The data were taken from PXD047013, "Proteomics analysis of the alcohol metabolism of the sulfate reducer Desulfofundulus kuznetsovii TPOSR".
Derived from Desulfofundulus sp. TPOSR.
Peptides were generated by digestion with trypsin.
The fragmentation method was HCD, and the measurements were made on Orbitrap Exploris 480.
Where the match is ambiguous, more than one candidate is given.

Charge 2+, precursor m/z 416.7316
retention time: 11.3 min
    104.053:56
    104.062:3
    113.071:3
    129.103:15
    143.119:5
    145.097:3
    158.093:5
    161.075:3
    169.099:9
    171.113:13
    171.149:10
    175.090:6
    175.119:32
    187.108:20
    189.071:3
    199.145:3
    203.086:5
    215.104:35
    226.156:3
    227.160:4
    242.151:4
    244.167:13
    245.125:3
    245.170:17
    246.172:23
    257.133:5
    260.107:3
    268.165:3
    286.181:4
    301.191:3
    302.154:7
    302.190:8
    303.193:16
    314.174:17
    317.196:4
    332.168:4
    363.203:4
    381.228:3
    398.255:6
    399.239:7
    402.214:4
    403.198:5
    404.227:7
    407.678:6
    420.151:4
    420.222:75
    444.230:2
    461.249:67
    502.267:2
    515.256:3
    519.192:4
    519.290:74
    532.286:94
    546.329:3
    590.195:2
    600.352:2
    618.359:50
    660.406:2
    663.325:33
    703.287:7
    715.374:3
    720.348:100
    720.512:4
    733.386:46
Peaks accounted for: 175.119 is y1+, 363.203 is y3+, 420.222 is y4+, 519.290 is y5+, 618.359 is y6+, 733.386 is y7+, 215.104 is b2+, 314.174 is b3+, 158.093 is y1-NH3+, 245.125 is y2-NH3+, 402.214 is y4-H2O+, 403.198 is y4-NH3+, 502.267 is y5-NH3+, 600.352 is y6-H2O+, 715.374 is y7-H2O+, 187.108 is a2+, 286.181 is a3+
Interpretation: VDVVGTSR
Confidence: 0.99
Mods: none
Calculated monoisotopic mass: 831.4450 Da
Cleavages seen: 6 of 7
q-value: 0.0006
Source protein: Large ribosomal subunit protein uL3 (rplC, A0A1M6G7L0)
Position in protein: 108-115
Neutral mass: 831.449 Da
Order not shown by the fragments: T6-S7